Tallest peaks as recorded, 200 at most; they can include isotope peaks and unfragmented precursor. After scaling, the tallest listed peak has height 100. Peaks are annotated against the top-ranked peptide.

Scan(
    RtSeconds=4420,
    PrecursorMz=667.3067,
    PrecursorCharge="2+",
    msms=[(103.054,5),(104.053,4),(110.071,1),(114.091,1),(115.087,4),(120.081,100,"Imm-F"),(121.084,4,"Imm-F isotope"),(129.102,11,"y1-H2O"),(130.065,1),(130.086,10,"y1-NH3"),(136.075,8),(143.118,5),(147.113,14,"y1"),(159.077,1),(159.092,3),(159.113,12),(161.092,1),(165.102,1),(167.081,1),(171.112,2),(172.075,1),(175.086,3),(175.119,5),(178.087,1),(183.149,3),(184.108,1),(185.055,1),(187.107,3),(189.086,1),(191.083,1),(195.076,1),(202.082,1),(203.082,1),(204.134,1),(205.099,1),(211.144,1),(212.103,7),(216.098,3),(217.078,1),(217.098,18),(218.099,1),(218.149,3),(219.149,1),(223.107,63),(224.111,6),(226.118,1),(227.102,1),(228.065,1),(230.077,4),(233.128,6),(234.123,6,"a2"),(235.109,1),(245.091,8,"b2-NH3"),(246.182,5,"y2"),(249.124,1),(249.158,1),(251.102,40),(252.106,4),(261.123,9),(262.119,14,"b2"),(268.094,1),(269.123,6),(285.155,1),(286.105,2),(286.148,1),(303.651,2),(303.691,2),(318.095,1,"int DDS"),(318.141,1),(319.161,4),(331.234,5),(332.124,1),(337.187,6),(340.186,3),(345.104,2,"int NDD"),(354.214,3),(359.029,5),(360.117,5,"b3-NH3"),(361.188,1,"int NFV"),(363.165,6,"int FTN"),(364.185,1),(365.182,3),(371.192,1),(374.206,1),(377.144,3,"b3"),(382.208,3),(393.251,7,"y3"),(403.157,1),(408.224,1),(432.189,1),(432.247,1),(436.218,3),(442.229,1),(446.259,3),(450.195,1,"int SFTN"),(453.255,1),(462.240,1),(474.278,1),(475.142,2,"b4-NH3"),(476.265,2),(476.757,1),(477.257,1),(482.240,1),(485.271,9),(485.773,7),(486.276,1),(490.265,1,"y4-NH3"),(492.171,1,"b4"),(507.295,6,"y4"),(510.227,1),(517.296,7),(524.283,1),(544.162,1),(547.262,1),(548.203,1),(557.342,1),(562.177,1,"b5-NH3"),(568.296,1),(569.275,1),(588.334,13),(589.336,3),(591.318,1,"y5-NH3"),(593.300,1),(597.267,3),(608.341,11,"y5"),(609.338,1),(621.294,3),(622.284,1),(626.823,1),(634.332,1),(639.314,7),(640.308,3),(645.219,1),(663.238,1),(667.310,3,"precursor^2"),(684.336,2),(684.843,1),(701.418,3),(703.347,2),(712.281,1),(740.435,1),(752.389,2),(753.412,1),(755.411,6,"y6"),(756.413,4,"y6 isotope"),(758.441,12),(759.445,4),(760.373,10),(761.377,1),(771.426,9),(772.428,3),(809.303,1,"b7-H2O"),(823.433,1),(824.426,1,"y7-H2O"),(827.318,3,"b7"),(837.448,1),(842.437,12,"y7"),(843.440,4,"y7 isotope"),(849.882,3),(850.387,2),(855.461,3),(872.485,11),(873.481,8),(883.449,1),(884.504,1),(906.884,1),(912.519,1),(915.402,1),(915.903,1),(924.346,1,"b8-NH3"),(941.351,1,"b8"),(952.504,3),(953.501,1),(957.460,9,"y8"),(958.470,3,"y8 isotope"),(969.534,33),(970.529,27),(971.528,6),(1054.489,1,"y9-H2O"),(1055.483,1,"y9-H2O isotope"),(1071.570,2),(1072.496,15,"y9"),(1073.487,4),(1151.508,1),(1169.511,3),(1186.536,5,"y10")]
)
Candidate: FNDDSFTNFVK
Confidence in the match: confident
Mods: none; Molecular formula: C61H84N14O20; Share of listed intensity explained: 34%; Bond coverage: 10 of 10; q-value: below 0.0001; Protein match: YfhO family protein (IGS65_007115, A0AAX1K1C3); Protein positions: 808-818; Taxon: Streptococcus mutans; Neutral mass: 1332.599 Da
Probable second peptide in the scan: SYLPNGLAADLAK, 2+, precursor 666.86. Ions: 218.149 [y2] | 251.102 [b2] | 331.234 [y3] | 364.185 [b3] | 446.259 [y4] | 517.296 [y5] | 588.334 [y6] | 701.418 [y7] | 758.441 [y8] | 872.485 [y9] | 969.534 [y10]

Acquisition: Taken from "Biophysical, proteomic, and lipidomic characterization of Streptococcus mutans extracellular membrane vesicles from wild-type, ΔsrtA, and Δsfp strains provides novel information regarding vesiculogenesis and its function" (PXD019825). Species: Streptococcus mutans serotype C. The sample: material: cytoplasmic membrane; medium: Terleckyj defined medium; genotype: wild type. The enzyme used for digestion was trypsin. Spectrometer: Q Exactive HF.